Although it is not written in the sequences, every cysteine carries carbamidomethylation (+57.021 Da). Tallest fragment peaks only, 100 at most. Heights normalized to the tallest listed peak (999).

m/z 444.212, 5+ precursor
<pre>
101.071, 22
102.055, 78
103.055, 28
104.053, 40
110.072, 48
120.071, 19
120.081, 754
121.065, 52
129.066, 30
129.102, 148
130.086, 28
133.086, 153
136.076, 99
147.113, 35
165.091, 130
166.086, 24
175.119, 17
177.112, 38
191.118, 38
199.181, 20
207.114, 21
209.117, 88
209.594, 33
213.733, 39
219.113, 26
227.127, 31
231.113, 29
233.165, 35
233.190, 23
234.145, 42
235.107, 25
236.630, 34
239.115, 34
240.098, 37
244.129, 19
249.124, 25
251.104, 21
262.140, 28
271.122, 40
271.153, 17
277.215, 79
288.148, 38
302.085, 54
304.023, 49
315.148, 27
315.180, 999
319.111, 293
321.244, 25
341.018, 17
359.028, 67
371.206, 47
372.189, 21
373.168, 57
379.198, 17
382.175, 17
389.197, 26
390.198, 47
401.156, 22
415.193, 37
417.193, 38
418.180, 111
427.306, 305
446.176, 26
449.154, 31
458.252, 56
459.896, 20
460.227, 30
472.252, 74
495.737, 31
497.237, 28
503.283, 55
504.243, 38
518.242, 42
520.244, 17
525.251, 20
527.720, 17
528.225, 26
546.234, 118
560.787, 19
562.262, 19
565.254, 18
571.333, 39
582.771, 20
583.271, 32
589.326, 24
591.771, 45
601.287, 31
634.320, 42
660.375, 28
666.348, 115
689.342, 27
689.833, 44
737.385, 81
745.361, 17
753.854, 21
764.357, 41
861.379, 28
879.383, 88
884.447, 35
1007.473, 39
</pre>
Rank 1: MREEFEQFIKDYETHSK, 0.99
Calculated mass: 2216.0208 Da
Explained intensity: 35%
Bonds covered: 13 of 16
Source protein: Aconitate hydratase B (acnB, A0AAI8QH17)
Location: 1-17
Observed mass: 2216.024 Da
Stretches of unproven order: M1-R2, F5-Q7
Peak assignments: {"101.07": "Q immonium", "102.06": "E immonium", "104.05": "M immonium", "110.07": "H immonium", "120.08": "F immonium", "129.10": "y1-H2O", "130.09": "y1-NH3", "136.08": "Y immonium", "147.11": "y1", "234.15": "y2", "236.63": "y4^2+", "271.12": "b2-NH3", "288.15": "b2", "371.21": "y3", "389.20": "a3", "415.19": "int(REE)", "417.19": "b3", "472.25": "y4", "504.24": "y8^2+", "518.24": "a4", "528.23": "b4-H2O", "546.23": "b4", "560.79": "y9^2+", "562.26": "int(REEF)", "601.29": "y5", "634.32": "y10^2+", "689.34": "y11-H2O^2+", "689.83": "y11-NH3^2+", "764.36": "y6", "861.38": "y7-H2O", "879.38": "y7", "1007.47": "y8"}

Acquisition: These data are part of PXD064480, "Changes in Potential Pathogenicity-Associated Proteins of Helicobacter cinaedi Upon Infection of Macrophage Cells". The sample originates from Helicobacter cinaedi CCUG 18818 = ATCC BAA-847. Enzymatic digestion was performed using trypsin. Analysis was carried out on Q Exactive HF.